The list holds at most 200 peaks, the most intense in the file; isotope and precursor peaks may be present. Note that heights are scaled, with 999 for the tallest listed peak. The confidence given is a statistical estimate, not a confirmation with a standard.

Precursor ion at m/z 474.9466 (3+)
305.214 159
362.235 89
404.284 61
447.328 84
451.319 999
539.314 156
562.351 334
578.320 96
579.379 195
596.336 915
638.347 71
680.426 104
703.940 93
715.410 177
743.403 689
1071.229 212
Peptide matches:
1. (tmtpro)-FSGFTQK(tmtpro) (99%)
Modified residues: a TMTpro tag on the N-terminus and a TMTpro tag on K7
Chemical formula: C54[13C]14H105N11[15N]4O17
Theoretical neutral mass: 1421.8164 Da
Mass error: +1.1 ppm
Bonds covered: 5 of 6
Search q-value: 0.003
Residues whose order the peaks leave open: F1-S2
What each peak is: y1 at 451.319, y2 at 579.379, y3 at 680.426, b2 at 539.314, b3 at 596.336, b4 at 743.403, y2-NH3 at 562.351, b3-H2O at 578.320, a4 at 715.410, cleaved tag at 305.214

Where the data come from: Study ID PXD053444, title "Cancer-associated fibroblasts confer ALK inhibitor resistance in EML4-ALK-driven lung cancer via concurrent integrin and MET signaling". Material from Homo sapiens was analysed. Conditions of this sample: run type: fraction series; extract: whole proteome (no phospho-enrichment); tmt channels: vehicle (DMSO) or ALK inhibitor (AL1), monoculture or coculture with fibroblasts, 4 replicates each; fraction: 02. Enzyme used for proteolysis: trypsin. Measurements were performed with Q Exactive as the instrument.